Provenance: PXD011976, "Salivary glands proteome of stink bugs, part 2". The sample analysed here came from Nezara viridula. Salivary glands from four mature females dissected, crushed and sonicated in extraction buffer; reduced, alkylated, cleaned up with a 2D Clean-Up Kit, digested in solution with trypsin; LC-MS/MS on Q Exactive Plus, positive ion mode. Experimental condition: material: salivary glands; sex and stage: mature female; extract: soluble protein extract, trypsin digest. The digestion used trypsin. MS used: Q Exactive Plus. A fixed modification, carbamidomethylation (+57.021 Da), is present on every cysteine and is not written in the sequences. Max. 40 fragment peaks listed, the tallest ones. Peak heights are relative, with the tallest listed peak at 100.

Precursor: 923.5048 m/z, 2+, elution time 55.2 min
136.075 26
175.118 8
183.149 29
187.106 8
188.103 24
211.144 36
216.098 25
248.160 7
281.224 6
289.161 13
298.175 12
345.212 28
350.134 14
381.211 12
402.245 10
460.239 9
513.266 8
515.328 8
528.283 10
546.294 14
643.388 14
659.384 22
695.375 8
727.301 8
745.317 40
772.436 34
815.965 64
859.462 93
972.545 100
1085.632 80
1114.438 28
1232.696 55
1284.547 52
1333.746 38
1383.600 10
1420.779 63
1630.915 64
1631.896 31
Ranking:
* NTPLSTFIISEQLLNR, probability 0.99
Modified residues: none
Error: -2.5 ppm
Explained intensity: 71%
Protein: NAD-dependent epimerase/dehydratase domain-containing protein (NEZAVI_LOCUS9128, A0A9P0HDH9)
Location: 311-326
Taxon: Nezara viridula
Observed mass: 1844.995 Da
What each peak is: 175.118 [y_1+] | 183.149 [internal PL-CO] | 188.103 [a_2+] | 211.144 [internal PL] | 216.098 [b_2+] | 289.161 [y_2+] | 298.175 [internal PLS] | 402.245 [y_3+] | 513.266 [b_5+] | 515.328 [y_4+] | 546.294 [internal PLSTF] | 643.388 [y_5+] | 772.436 [y_6+] | 815.965 [y_14++] | 859.462 [y_7+] | 972.545 [y_8+] | 1085.632 [y_9+] | 1232.696 [y_10+] | 1333.746 [y_11+] | 1420.779 [y_12+] | 1630.915 [y_14+]
Likely co-fragmented peptide: TDFYPGDNFVDIVGLDCYTDDPTK [z=3] - 248.160 [y_2+] | 345.212 [y_3+] | 460.239 [y_4+] | 1114.438 [y_9+] | 1284.547 [y_11+] | 1383.600 [y_12+]